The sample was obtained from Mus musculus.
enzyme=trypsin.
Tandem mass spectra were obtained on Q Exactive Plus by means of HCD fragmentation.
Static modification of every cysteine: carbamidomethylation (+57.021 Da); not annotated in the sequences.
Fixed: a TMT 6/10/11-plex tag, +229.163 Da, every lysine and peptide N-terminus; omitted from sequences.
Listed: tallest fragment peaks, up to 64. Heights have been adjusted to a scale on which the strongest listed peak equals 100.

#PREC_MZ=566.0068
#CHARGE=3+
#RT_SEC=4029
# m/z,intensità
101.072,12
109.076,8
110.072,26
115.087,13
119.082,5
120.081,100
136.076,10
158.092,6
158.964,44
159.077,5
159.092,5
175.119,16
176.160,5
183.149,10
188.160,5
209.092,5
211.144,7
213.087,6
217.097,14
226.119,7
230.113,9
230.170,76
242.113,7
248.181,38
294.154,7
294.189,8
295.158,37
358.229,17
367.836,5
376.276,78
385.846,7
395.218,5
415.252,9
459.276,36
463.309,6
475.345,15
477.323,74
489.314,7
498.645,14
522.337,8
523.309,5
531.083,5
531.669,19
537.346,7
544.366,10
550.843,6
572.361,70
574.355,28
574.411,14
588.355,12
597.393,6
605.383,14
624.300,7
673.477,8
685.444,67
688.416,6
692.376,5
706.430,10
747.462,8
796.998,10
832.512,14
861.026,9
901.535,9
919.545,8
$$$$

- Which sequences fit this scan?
  QTLLFSATQTK
Chance of being right: 99%

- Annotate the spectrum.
  376.276 y1
477.323 y2
605.383 y3
706.430 y4
358.229 b1
459.276 b2
572.361 b3
685.444 b4
832.512 b5
919.545 b6
588.355 y3-NH3
294.189 y3-H2O²⁺
688.416 y4-H2O
901.535 b6-H2O
544.366 a3
159.077 int(SA)
230.113 int(TQ)
101.072 Imm-Q
120.081 Imm-F
230.170 intact tag

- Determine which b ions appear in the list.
  b1, b2, b3, b4, b5 and b6.

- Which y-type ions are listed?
  y1, y2, y3 and y4.